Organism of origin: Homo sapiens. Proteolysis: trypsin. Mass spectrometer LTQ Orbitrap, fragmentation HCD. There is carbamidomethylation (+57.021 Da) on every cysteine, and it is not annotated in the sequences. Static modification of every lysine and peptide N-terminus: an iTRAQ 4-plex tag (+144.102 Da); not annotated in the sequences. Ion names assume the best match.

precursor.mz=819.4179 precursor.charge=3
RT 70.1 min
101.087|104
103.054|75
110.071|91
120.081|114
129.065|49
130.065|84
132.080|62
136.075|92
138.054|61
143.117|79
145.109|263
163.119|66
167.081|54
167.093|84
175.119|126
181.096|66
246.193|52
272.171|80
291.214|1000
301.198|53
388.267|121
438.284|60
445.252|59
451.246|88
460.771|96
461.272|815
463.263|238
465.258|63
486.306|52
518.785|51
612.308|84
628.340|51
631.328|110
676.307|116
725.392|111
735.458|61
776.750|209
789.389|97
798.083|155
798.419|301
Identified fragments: 145.109 -> tag ion | 291.214 -> y1 | 445.252 -> y3-H2O | 461.272 -> y5++ | 463.263 -> y3 | 518.785 -> y6++ | 612.308 -> b5-CH4SO | 631.328 -> int(DWKG) | 676.307 -> b5 | 725.392 -> b6-CH4SO | 735.458 -> y4 | 789.389 -> b6 | 798.083 -> p-CH4SO+++ | 798.419 -> p-CH4SO+++ isotope
Call: M[+15.9949]GPTELLIEM[+15.9949]EDWKGDK
Estimated confidence: probable
Not ruled out: nothing close
Chemical formula: C99[13C]9H174N23[15N]3O34S2
Precursor error: -0.9 ppm
Explained intensity: 62%
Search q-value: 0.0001
From protein: Fibrinogen beta chain (FGB, P02675)
Location: 335-351
Taxon: Homo sapiens